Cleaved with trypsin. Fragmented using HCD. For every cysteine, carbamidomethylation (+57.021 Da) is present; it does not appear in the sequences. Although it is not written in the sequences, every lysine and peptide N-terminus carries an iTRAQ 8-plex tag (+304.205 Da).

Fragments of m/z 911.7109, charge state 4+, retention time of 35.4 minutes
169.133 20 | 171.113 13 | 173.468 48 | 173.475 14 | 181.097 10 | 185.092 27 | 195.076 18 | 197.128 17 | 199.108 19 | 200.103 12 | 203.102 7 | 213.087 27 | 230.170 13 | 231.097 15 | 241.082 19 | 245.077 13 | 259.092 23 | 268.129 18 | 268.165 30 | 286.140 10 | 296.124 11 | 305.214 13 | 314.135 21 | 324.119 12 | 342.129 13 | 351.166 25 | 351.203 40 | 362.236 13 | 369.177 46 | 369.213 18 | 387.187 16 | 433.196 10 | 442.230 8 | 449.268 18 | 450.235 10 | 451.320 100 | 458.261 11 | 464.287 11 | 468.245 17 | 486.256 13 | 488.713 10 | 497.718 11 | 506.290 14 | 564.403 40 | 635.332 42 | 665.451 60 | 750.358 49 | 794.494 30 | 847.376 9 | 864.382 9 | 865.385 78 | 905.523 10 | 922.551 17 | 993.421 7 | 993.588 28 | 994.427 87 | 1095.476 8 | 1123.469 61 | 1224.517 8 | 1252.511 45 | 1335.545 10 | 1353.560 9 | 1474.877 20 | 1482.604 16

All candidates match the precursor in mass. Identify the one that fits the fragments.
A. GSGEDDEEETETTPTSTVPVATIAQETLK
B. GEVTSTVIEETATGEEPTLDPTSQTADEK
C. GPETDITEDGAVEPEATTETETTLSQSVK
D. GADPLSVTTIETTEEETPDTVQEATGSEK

A
The counts of b and y ions that match are 18 for A, 2 for B, 2 for C and 2 for D.

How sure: almost certain
Peak annotations:
169.133	internal VP-CO
171.113	internal VA
181.097	internal TP-H2O
185.092	internal TT-H2O
197.128	internal VP
199.108	internal TP
200.103	internal AQ
203.102	internal TT
213.087	internal ET-H2O
231.097	internal ET
241.082	internal EE-H2O
245.077	internal ED
259.092	internal EE
268.129	internal PTS-H2O
268.165	internal PVA
286.140	internal PTS
305.214	cleaved tag
362.236	b1+
369.213	internal PVAT
387.187	internal TPTS
433.196	internal TETT
442.230	internal IAQE
449.268	b2+
451.320	y1+
486.256	internal PTSTV
506.290	b3+
564.403	y2+
635.332	b4+
665.451	y3+
750.358	b5+
794.494	y4+
847.376	b6-H2O+
865.385	b6+
905.523	y5-NH3+
922.551	y5+
993.588	y6+
994.427	b7+
1095.476	a8+
1123.469	b8+
1224.517	a9+
1252.511	b9+
1335.545	b10-H2O+
1353.560	b10+
1474.877	y11+
1482.604	b11+